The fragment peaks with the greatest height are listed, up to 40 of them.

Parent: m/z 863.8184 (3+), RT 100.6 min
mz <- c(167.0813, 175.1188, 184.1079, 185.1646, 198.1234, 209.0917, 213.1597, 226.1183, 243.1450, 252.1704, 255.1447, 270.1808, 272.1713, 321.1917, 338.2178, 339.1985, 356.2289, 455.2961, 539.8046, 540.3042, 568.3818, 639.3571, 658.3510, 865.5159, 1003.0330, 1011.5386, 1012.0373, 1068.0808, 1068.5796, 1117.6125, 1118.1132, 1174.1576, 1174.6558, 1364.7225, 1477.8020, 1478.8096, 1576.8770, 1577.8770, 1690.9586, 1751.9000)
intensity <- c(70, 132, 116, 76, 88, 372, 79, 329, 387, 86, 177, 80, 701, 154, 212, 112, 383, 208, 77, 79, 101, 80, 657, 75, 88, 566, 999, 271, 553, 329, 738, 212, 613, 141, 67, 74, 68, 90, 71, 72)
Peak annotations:
y1	175.1188
y2	272.1713
y6	658.3510
y18²⁺	1011.5386
y19²⁺	1068.0808
y20²⁺	1117.6125
y21²⁺	1174.1576
b2	243.1450
b3	356.2289
b4	455.2961
b5	568.3818
y2-NH3	255.1447
b2-NH3	226.1183
b3-H2O	338.2178
b3-NH3	339.1985
LV-CO internal	185.1646
LV internal	213.1597
y18²⁺ isotope	1012.0373
y19²⁺ isotope	1068.5796
y20²⁺ isotope	1118.1132
Candidates:
* NKLVLPSFISSRIYVVDVGTEPR: 0.90
Modifications: none
Molecular formula: C118H193N31O34
Calculated monoisotopic mass: 2588.4326 Da
Bond coverage: 7 of 22
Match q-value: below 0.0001

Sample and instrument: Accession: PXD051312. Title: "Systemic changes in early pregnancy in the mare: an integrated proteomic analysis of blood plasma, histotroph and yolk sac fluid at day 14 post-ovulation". The sample was prepared from Equus caballus. The enzyme used for digestion was trypsin. MS2 fragmentation method: HCD.